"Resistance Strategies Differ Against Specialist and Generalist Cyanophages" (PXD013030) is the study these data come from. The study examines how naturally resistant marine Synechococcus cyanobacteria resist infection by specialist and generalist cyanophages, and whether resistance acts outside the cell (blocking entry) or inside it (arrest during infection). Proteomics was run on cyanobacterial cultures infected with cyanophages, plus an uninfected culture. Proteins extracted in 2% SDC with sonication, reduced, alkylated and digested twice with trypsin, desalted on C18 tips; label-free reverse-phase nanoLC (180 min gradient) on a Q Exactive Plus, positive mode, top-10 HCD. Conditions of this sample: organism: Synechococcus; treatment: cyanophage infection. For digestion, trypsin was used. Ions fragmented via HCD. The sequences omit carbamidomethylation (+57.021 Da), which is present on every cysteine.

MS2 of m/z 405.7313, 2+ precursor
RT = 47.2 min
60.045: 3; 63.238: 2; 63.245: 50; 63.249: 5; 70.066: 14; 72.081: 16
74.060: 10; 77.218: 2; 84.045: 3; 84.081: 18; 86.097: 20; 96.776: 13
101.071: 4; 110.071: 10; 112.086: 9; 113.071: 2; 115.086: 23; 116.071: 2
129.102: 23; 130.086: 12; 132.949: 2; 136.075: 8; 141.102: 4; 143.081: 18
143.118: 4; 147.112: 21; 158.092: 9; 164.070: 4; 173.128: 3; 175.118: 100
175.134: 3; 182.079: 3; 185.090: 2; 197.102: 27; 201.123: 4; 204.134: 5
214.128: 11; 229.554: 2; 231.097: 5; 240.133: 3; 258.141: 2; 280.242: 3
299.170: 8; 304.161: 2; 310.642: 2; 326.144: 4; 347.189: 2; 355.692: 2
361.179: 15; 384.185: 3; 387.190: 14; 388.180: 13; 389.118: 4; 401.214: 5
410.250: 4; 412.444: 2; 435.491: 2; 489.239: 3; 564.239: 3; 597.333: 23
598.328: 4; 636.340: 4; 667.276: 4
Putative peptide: GRPVPER
Estimated confidence: confident, 98%
Molecular formula: C34H59N13O10 | Calculated mass: 809.4508 Da | Mass error: -3.4 ppm | Backbone bonds with an ion: 4 of 6 | Residues whose order the peaks leave open: G1-R2, P3-V4
Interpreted peaks:
60.045: 3 (none); 63.238: 2 (none); 63.245: 50 (none); 63.249: 5 (none); 70.066: 14 (imm P); 72.081: 16 (imm V)
74.060: 10 (none); 77.218: 2 (none); 84.045: 3 (imm E-H2O); 84.081: 18 (none); 86.097: 20 (none); 96.776: 13 (none)
101.071: 4 (none); 110.071: 10 (none); 112.086: 9 (imm R-NH3); 113.071: 2 (none); 115.086: 23 (none); 116.071: 2 (none)
129.102: 23 (none); 130.086: 12 (none); 132.949: 2 (none); 136.075: 8 (none); 141.102: 4 (none); 143.081: 18 (none)
143.118: 4 (none); 147.112: 21 (none); 158.092: 9 (y1-NH3); 164.070: 4 (none); 173.128: 3 (none); 175.118: 100 (y1)
175.134: 3 (none); 182.079: 3 (none); 185.090: 2 (none); 197.102: 27 (b2-NH3); 201.123: 4 (none); 204.134: 5 (none)
214.128: 11 (b2); 229.554: 2 (none); 231.097: 5 (none); 240.133: 3 (none); 258.141: 2 (none); 280.242: 3 (none)
299.170: 8 (y5^2); 304.161: 2 (y2); 310.642: 2 (none); 326.144: 4 (none); 347.189: 2 (none); 355.692: 2 (none)
361.179: 15 (none); 384.185: 3 (y3-NH3); 387.190: 14 (none); 388.180: 13 (none); 389.118: 4 (none); 401.214: 5 (y3)
410.250: 4 (b4); 412.444: 2 (none); 435.491: 2 (none); 489.239: 3 (none); 564.239: 3 (none); 597.333: 23 (y5)
598.328: 4 (none); 636.340: 4 (b6); 667.276: 4 (none)